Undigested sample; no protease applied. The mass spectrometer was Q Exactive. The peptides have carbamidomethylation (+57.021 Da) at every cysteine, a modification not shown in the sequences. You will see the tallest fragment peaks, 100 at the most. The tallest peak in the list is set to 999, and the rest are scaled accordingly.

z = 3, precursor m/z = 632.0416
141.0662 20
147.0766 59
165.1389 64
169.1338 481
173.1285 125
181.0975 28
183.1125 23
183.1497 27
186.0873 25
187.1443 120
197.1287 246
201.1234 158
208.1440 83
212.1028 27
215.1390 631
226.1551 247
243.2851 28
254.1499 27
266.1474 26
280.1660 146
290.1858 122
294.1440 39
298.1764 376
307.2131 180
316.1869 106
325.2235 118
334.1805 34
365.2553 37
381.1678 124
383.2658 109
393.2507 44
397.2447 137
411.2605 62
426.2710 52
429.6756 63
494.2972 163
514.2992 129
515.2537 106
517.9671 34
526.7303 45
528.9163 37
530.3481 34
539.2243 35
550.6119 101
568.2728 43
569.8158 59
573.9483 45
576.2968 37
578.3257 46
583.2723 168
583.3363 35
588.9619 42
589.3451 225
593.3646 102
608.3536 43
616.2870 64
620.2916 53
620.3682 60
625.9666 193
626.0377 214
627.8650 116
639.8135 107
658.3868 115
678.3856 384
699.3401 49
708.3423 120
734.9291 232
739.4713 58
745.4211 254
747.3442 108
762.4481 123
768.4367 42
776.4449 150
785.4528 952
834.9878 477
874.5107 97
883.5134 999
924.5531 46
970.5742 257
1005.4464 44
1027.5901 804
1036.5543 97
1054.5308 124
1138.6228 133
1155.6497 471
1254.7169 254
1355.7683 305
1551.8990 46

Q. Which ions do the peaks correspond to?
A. 173.1285 (VT-CO internal); 183.1125 (VT-H2O internal); 186.0873 (QG internal); 197.1287 (y2-H2O); 201.1234 (VT internal); 208.1440 (b2-H2O); 215.1390 (y2); 226.1551 (b2); 280.1660 (PVT-H2O internal); 298.1764 (PVT internal); 307.2131 (b3-H2O); 316.1869 (TIT internal); 325.2235 (b3); 397.2447 (y4-H2O); 411.2605 (PVTI internal); 426.2710 (b4); 514.2992 (y10²⁺); 569.8158 (y11-NH3²⁺); 578.3257 (y11²⁺); 589.3451 (y17³⁺); 626.0377 (precursor-H2O³⁺); 627.8650 (y12²⁺); 658.3868 (y6); 678.3856 (y13²⁺); 734.9291 (y14²⁺); 739.4713 (b7); 745.4211 (y7); 776.4449 (y15-H2O²⁺); 785.4528 (y15²⁺); 834.9878 (y16²⁺); 874.5107 (y17-H2O²⁺); 883.5134 (y17²⁺); 924.5531 (b9); 970.5742 (y9); 1027.5901 (y10); 1138.6228 (y11-NH3); 1155.6497 (y11); 1254.7169 (y12); 1355.7683 (y13); 1551.8990 (y15-H2O)

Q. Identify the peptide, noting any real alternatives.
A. KPVTITVQGPKSSRSLPV
Chance of being right: 0.99
Other contenders: none in contention